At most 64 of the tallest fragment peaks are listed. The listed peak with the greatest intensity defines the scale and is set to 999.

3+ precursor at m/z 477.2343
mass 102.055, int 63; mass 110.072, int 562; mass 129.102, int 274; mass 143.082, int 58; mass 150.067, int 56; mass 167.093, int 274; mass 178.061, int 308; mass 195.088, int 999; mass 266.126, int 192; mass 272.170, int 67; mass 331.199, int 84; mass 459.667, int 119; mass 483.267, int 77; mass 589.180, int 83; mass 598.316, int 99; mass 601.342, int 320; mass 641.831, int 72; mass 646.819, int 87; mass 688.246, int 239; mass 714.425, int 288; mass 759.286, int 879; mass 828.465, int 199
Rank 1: M(+15.99)STEHNINRPSK 99%
Modifications: oxidation on M1 | Molecular formula: C57H96N20O21S | Mass error: +2.2 ppm | Intensity explained: 38% | Bonds covered: 7 of 11 | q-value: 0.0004 | Protein match: GIY-YIG domain-containing protein (VC_A0299, Q9KMN2) | Observed mass: 1428.681 Da
Matched peaks: y3 = 331.199, y5 = 601.342, y6 = 714.425, y7 = 828.465, y8 2+ = 483.267, y10 2+ = 598.316, y11 2+ = 641.831, y1-H2O = 129.102, imm. E = 102.055, imm. H = 110.072

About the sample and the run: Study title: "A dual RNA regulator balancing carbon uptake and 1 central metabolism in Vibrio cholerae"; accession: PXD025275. Species: Vibrio cholerae O1 biovar El Tor str. N16961. Proteolysis was carried out with trypsin. The instrument in this experiment was Q Exactive Plus; ions were fragmented by HCD.